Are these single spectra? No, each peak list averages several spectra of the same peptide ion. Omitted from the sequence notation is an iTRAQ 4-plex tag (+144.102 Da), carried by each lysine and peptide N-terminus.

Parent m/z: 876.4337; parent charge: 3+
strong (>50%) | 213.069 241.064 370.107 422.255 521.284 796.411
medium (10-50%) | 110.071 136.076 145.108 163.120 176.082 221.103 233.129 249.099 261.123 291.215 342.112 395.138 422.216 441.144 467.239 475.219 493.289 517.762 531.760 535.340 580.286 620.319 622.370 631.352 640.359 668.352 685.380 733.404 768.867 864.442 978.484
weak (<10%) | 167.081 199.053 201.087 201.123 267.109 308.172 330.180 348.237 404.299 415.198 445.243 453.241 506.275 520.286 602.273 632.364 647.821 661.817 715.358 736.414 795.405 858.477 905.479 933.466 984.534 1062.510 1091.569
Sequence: YNVFQHEPYVDINMINSLMR (99%)
PTMs: only the fixed ones | Calculated monoisotopic mass: 2626.2794 Da | Explained intensity: 43% | Cleavages seen: 15 of 19
Identified fragments:
b5	796.411
b3	521.284
b4	668.352
b7 2+	531.760
a3	493.289
b8 2+	580.286
imm(Y)	136.076
imm(H)	110.071
y5	620.319
y8	978.484
y6	733.404
int PYVD	475.219
b2	422.216
a4	640.359
b6 2+	467.239
y7	864.442
b11 2+	768.867
tag ion	145.108
b7	1062.510
b6	933.466
y4	506.275
y9	1091.569
b9 2+	661.817
a6	905.479
b1	308.172

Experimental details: The material is from Plasmodium falciparum. The fragments were produced by HCD.